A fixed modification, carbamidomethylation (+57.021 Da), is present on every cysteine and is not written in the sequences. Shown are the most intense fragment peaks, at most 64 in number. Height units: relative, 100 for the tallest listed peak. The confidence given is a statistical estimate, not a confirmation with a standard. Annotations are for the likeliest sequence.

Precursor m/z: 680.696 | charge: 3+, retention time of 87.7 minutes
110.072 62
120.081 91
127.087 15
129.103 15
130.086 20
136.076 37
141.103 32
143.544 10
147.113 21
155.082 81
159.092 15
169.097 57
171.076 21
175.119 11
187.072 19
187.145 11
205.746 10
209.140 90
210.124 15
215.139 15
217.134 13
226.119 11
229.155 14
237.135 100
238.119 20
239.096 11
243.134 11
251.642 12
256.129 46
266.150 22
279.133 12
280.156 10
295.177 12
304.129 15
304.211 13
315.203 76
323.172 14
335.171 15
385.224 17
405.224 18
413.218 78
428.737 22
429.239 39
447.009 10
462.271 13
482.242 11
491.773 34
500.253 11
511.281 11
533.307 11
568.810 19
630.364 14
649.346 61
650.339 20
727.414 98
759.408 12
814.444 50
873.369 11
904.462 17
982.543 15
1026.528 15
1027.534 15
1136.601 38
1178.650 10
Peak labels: 147.11 [y_1+ +K], 315.20 [y_3+ +PA], 462.27 [y_4+ +F], 533.31 [y_5+ +A], 630.36 [y_6+ +P], 727.41 [y_7+ +P], 814.44 [y_8+ +S], 982.54 [y_10+ +PA], 491.77 [y_10++], 1136.60 [y_12+ +PG], 568.81 [y_12++], 237.14 [b_2+ +HV], 405.22 [b_4+ +PA], 251.64 [b_5++ +P], 649.35 [b_6+ +F], 904.46 [b_9+ +PGT], 129.10 [y_1-H2O+], 130.09 [y_1-NH3+], 511.28 [y_11-H2O++], 209.14 [a_2+], 127.09 [int PG-CO], 141.10 [int PA-CO], 155.08 [int PG], 169.10 [int PA], 226.12 [int GPA], 238.12 [int PGT-H2O], 256.13 [int PGT], 266.15 [int PAP], 323.17 [int PGPA], 413.22 [int PAPF], 500.25 [int PFPGT], 110.07 [imm. H], 120.08 [imm. F]
Suggested sequence: HVPAPFPGTPGPASPPAFPAK
P(correct): 0.99
Elemental formula: C98H142N24O24
Calculated monoisotopic mass: 2039.0629 Da
Intensity explained: 73%
Bond coverage: 13 of 20
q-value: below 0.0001
Protein: KN motif and ankyrin repeat domain-containing protein 2 (KANK2, Q63ZY3)
Taxon: Homo sapiens
Observed mass: 2039.066 Da
Termini: one end was not made by the enzyme
Order taken from the database: H1-V2, P3-A4, P7-T9, P10-G11, P12-A13, P19-A20

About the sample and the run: Sample origin: Homo sapiens. Conditions of this sample: material: brain microvessels; extract: tryptic peptides (FASP). Digestion: trypsin. Mass spectrometer: Q Exactive HF. Fragmentation method: HCD.